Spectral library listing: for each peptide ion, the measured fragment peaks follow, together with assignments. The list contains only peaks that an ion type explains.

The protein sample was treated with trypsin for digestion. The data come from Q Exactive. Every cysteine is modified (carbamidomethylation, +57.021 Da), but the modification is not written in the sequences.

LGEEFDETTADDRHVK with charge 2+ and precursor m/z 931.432
```
159.08,3 <internal-GE-CO>
171.11,27 <b2>
187.07,29 <internal-GE>
209.14,4 <internal-HV-CO>
237.13,3 <internal-HV>
241.08,5 <internal-EE-H2O>
245.08,4 <internal-DE>
246.18,4 <y2>
259.09,20 <internal-EE>
263.10,7 <internal-FD>
272.16,3 <a3>
277.12,5 <internal-EF>
282.15,3 <b3-H2O>
288.12,5 <internal-TAD>
298.10,4 <internal-GEE-H2O>
300.15,24 <b3>
316.12,31 <internal-GEE>
383.24,6 <y3>
401.20,4 <a4>
411.19,5 <b4-H2O>
429.20,24 <b4>
539.34,55 <y4>
637.34,6 <y5-NH3>
654.37,95 <y5>
769.39,16 <y6>
840.42,32 <y7>
874.89,6 <y15²⁺>
941.49,46 <y8>
1024.52,9 <y9-H2O>
1042.54,51 <y9>
1153.56,38 <y10-H2O>
1171.57,67 <y10>
1286.59,100 <y11>
1416.63,10 <y12-NH3>
1433.67,47 <y12>
```
ID confidence: 99%

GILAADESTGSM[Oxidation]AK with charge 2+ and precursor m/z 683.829
```
157.13,32 <internal-LA-CO>
171.11,74 <b2>
185.13,35 <internal-LA>
187.07,9 <internal-AD>
218.15,15 <y2>
245.08,7 <internal-DE>
284.20,91 <b3>
355.23,15 <b4>
365.19,14 <y3>
371.19,8 <internal-LAAD>
445.24,27 <y5-CH4SO>
509.24,28 <y5>
610.28,17 <y6>
633.32,28 <y7-CH4SO>
697.32,58 <y7>
762.37,14 <y8-CH4SO>
877.39,100 <y9-CH4SO>
941.39,24 <y9>
1012.43,89 <y10>
1019.46,63 <y11-CH4SO>
1083.47,48 <y11>
```
ID confidence: 99%

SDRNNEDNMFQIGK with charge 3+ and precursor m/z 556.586
```
175.07,19 <a2>
186.12,29 <y2-H2O>
204.13,100 <y2>
299.17,21 <internal-QIG>
317.22,84 <y3>
407.17,10 <internal-MFQ>
427.27,11 <y4-H2O>
428.25,55 <y4-NH3>
445.28,14 <y4>
473.21,26 <b4>
570.23,16 <b5-NH3>
587.25,92 <b5>
592.34,79 <y5>
688.30,11 <a6>
716.29,15 <b6>
723.38,18 <y6>
831.32,75 <b7>
928.34,13 <b8-NH3>
```
ID confidence: 99%

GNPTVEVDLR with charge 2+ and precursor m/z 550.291
```
155.05,6 <b2-NH3>
171.11,16 <internal-PT-CO>
172.07,6 <b2>
173.13,4 <internal-TV-CO>
175.12,14 <y1>
181.10,13 <internal-PT-H2O>
183.11,4 <internal-TV-H2O>
199.11,14 <internal-PT>
201.12,7 <internal-TV>
211.11,3 <internal-VE-H2O>
229.12,7 <internal-VE>
252.10,6 <b3-NH3>
271.18,5 <y2-NH3>
288.20,100 <y2>
344.15,4 <internal-EVD>
352.16,4 <b4-H2O>
353.15,3 <b4-NH3>
386.20,1 <y3-NH3>
403.23,4 <y3>
427.22,4 <internal-PTVE>
464.76,2 <y8²⁺>
502.30,11 <y4>
613.33,6 <y5-H2O>
631.34,43 <y5>
641.32,4 <internal-PTVEVD>
730.41,60 <y6>
813.45,2 <y7-H2O>
814.43,2 <y7-NH3>
831.46,55 <y7>
928.51,28 <y8>
```
ID confidence: 99%